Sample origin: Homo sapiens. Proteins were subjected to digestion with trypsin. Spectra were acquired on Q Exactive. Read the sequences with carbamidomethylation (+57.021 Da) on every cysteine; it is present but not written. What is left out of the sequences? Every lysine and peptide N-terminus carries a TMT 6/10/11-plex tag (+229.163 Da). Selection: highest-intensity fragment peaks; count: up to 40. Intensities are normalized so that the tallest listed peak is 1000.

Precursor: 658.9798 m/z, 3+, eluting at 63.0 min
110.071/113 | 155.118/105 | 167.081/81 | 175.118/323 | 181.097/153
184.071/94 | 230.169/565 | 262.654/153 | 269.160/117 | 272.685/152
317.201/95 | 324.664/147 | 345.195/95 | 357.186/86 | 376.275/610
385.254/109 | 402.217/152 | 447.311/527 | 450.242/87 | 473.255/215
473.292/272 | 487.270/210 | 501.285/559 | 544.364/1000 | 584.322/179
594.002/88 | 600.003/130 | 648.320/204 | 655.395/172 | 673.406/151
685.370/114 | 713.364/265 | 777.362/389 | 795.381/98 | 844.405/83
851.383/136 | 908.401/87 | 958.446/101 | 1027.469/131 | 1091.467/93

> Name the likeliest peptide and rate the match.
DGVM[Oxidation]EMNS[Phospho]IEPAK
Certainty: high, 99%
Alternative assignments: none found

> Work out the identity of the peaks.
376.275 = y1, 447.311 = y2, 544.364 = y3, 272.685 = y3^2, 673.406 = y4, 345.195 = b1, 402.217 = b2, 501.285 = b3, 648.320 = b4, 777.362 = b5, 908.401 = b6, 655.395 = y4-H2O, 584.322 = b4-CH4SO, 713.364 = b5-CH4SO, 844.405 = b6-CH4SO, 958.446 = b7-CH4SO, 1091.467 = b8-H3PO4, 317.201 = a1, 473.292 = a3, 230.169 = intact tag

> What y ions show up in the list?
y1, y2, y3 and y4.

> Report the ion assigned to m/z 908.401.
The signal at m/z 908.401 is annotated b6: the first 6 residues (DGVMEM), charge 1+.